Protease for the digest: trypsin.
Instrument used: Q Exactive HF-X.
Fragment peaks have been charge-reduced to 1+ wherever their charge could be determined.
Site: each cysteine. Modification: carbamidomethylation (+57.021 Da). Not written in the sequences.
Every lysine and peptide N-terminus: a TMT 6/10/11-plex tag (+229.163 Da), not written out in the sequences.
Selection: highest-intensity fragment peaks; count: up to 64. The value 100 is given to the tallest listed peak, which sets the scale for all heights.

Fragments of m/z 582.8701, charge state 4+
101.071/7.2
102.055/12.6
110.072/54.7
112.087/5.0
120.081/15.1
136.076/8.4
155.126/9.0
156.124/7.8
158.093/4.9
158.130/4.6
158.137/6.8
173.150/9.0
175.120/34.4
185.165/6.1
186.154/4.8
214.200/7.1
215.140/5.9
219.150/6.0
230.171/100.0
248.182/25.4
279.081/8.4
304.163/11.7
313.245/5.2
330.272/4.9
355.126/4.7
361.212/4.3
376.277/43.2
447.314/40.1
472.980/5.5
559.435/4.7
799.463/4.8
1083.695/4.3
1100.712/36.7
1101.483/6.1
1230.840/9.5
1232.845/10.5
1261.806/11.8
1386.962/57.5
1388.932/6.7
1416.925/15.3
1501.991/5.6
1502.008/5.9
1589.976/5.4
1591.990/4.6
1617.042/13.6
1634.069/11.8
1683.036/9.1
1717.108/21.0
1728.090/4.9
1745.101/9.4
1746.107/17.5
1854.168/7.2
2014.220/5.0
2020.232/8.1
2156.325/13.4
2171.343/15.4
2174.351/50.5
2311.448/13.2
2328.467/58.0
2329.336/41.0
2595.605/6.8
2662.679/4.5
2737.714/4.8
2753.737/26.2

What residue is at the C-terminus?
That is lysine (K).

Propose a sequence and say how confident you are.
MVKKIEISQHAK (confident)

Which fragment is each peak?
* 230.171 = cleaved tag
* 2328.467 = precursor
* 110.072 = imm H
* 376.277 = y(1)
* 447.314 = y(2)
* 1717.108 = a(9)
* 1746.107 = b(9) isotope
* 1416.925 = b(6)
* 1617.042 = b(8)
* 102.055 = imm E
* 1745.101 = b(9)
* 101.071 = imm Q
* 1388.932 = a(6)
* 472.980 = b(6)+++
* 799.463 = y(5)
* 361.212 = b(1)

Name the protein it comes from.
Large ribosomal subunit protein eL43 (RPL37A, P61513), residues 25 to 36.

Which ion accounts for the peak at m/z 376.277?
The signal at m/z 376.277 is annotated y(1): the last residue (K), charge 1+.

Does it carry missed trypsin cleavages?
The number of missed sites is 2: after K3 and K4.